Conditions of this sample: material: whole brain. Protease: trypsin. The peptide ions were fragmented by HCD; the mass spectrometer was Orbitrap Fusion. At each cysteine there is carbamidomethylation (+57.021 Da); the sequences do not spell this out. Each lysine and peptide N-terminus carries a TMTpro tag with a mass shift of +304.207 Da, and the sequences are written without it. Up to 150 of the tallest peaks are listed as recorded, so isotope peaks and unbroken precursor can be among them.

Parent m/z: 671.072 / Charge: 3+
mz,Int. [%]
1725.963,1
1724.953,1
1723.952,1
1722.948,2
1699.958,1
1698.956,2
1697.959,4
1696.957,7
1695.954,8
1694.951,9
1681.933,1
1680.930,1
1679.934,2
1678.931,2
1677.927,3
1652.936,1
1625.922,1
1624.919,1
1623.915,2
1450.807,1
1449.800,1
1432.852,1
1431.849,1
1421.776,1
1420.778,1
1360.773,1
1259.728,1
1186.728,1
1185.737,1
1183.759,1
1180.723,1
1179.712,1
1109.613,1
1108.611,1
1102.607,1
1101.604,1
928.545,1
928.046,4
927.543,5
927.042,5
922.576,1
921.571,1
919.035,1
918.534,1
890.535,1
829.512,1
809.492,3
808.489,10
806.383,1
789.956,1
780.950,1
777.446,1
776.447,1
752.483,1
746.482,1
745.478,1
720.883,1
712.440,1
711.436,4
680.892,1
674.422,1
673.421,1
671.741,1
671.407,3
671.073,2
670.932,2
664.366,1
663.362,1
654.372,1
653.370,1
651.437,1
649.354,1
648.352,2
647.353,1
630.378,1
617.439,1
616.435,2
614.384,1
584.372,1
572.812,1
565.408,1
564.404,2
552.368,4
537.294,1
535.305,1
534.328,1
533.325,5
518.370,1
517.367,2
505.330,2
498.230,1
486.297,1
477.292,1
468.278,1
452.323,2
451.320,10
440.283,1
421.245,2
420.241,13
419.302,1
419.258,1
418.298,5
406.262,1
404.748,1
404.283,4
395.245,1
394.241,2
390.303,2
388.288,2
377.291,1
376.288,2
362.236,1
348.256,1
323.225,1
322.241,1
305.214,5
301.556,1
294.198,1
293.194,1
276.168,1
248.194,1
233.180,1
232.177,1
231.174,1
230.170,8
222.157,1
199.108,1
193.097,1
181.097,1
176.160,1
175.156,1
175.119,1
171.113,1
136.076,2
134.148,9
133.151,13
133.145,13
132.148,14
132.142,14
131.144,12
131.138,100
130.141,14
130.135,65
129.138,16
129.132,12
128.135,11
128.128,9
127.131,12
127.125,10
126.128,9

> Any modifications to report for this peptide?
Modifications to report: none.

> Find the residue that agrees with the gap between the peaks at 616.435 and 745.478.
It works out to 129.043, which fits glutamate (E) (residue mass 129.043).

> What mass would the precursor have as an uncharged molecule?
It comes to 2010.194 Da, via (m/z − 1.00728) × 3.

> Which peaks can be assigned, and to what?
451.320 = y1 +K, 552.368 = y2 +T, 651.437 = y3 +V, 752.483 = y4 +T, 404.283 = b1 +V, 517.367 = b2 +L, 616.435 = b3 +V, 745.478 = b4 +E, 1259.728 = b9, 1360.773 = b10 +T, 680.892 = b10++, 780.950 = b12++ +VT, 486.297 = b6-NH3++, 376.288 = a1, 671.073 = parent+++, 305.214 = intact tag, 126.128 = reporter ion, 127.125 = reporter ion, 127.131 = reporter ion, 128.128 = reporter ion, 128.135 = reporter ion, 129.132 = reporter ion, 129.138 = reporter ion, 130.135 = reporter ion, 130.141 = reporter ion, 131.138 = reporter ion, 131.144 = reporter ion, 132.142 = reporter ion, 132.148 = reporter ion, 133.145 = reporter ion, 133.151 = reporter ion, 134.148 = reporter ion, 377.291 = a1 isotope, 452.323 = y1 isotope, 518.370 = b2 isotope, 617.439 = b3 isotope, 671.407 = parent+++ isotope, 671.741 = parent+++ 2nd isotope, 746.482 = b4 isotope

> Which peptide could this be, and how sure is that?
VLVERSAAETVTK
Confidence: 0.99

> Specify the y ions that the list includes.
y1, y2, y3 and y4.

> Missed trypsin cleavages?
1 (after R5).

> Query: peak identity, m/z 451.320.
The peak at m/z 451.320 is y1: the last residue (K), charge 1+.